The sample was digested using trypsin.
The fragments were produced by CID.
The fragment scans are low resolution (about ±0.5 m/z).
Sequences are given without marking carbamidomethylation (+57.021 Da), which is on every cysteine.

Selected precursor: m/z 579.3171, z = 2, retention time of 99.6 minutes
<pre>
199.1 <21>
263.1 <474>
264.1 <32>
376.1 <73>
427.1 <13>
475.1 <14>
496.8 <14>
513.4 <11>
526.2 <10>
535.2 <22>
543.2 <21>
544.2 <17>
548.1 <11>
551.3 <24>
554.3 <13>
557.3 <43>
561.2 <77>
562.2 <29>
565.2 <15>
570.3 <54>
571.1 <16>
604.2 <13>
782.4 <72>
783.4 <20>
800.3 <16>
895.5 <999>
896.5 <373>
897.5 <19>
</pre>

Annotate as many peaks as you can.
263.1: y2 +PM(ox)
376.1: y3 +I
554.3: b5
782.4: b7 +EV
895.5: b8 +I
570.3: parent-H2O²⁺
783.4: b7 M+1
896.5: b8 M+1

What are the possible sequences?
FPLPVEVIPM(ox)
Conf.: almost certain, 99%
Next best: none in contention

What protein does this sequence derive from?
Ribose-5-phosphate isomerase A (rpiA, P0A7Z2), residues 129 to 138.

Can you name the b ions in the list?
b5, b7 and b8.

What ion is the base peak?
Identity of m/z 895.5: b8 - the first 8 residues (FPLPVEVI), charge 1+.